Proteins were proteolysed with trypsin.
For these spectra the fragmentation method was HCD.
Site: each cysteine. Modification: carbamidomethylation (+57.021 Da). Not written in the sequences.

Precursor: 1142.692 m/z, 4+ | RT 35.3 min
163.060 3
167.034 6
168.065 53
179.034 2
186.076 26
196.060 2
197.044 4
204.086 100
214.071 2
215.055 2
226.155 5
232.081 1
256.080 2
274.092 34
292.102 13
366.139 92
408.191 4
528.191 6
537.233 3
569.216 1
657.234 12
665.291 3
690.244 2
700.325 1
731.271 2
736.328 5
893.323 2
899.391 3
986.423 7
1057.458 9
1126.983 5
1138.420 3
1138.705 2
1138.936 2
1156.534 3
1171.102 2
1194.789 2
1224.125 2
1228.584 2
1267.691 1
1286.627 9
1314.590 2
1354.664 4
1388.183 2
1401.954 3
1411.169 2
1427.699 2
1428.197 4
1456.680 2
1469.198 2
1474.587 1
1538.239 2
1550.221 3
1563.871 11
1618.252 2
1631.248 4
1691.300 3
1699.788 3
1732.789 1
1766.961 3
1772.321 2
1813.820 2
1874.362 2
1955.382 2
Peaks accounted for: 408.191 y3; 537.233 y4; 665.291 y5; 736.328 y6; 899.391 y7; 986.423 y8; 1057.458 y9; 1156.534 y10; 1314.590 y12; 1171.102 b30(3+); 1194.789 b31(3+)
Sequence: VDPKPFYEACVHDSCSCDTGGDCECFCSAVASYAQECTK
Reliability: 90%
Modified residues: only the fixed ones
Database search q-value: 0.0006
Measured neutral mass: 4566.739 Da